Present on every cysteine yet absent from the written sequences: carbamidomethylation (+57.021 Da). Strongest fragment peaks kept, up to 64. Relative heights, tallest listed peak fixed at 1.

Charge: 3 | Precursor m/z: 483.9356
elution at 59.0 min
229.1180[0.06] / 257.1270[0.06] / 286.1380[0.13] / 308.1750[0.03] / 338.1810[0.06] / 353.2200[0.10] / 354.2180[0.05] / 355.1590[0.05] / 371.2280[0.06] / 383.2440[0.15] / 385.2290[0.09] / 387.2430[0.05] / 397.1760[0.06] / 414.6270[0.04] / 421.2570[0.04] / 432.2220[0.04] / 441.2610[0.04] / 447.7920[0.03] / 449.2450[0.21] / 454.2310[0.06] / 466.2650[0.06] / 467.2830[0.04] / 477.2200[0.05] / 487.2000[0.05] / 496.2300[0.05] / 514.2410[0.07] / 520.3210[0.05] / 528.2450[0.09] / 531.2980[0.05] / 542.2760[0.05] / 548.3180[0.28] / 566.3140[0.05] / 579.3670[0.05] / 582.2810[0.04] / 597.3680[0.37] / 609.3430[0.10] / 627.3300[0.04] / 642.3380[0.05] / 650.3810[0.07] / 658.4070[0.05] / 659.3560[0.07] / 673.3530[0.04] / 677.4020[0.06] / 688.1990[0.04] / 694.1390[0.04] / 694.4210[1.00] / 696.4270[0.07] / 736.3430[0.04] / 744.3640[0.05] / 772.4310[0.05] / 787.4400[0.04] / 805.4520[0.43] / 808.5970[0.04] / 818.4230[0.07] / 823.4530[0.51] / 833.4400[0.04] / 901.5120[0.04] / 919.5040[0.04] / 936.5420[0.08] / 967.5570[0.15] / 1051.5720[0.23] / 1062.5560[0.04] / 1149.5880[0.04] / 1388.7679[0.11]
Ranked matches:
  EVGLDIEPLTHVK - 99%
Modified residues: none
Mass error: -1.7 ppm
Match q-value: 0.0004
Precursor neutral mass: 1448.785 Da
Order not fixed by the main ion series: E1-V2, L9-T10, H11-K13
Ion assignments: 229.1180 (b2); 286.1380 (b3); 338.1810 (int. THV); 383.2440 (y3); 449.2450 (int. PLTH); 496.2300 (b5-H2O); 514.2410 (b5); 548.3180 (int. PLTHV); 579.3670 (y5-H2O); 597.3680 (y5); 627.3300 (b6); 677.4020 (y6-NH3); 694.4210 (y6); 805.4520 (y7-H2O); 823.4530 (y7); 919.5040 (y8-NH3); 936.5420 (y8); 1051.5720 (y9)

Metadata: Digestion protease: trypsin. Acquisition instrument: timsTOF Pro.